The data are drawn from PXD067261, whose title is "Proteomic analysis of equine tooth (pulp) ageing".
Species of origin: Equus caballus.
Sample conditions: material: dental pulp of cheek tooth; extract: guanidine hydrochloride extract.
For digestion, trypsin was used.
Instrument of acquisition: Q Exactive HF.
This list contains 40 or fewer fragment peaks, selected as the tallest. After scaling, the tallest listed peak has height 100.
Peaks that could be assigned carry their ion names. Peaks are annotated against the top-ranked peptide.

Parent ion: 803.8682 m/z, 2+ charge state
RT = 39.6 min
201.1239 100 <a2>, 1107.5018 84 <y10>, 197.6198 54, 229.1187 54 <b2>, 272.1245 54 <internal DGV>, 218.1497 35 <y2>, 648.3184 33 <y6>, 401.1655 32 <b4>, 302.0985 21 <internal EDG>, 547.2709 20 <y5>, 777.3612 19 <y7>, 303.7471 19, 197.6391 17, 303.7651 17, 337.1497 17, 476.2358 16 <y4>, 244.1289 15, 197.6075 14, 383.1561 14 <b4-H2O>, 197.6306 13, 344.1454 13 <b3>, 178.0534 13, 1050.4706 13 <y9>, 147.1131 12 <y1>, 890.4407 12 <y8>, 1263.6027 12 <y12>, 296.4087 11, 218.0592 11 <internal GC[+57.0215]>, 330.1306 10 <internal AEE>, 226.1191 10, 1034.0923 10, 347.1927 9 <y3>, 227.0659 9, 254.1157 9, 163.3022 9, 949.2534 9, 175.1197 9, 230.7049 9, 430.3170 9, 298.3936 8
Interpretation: VEDGVGC[+57.0215]LETAEEAK [very high, 99%]
Elemental formula: C65H107N17O28S
Theoretical neutral mass: 1605.7192 Da
Intensity explained: 67%
Organism: Equus caballus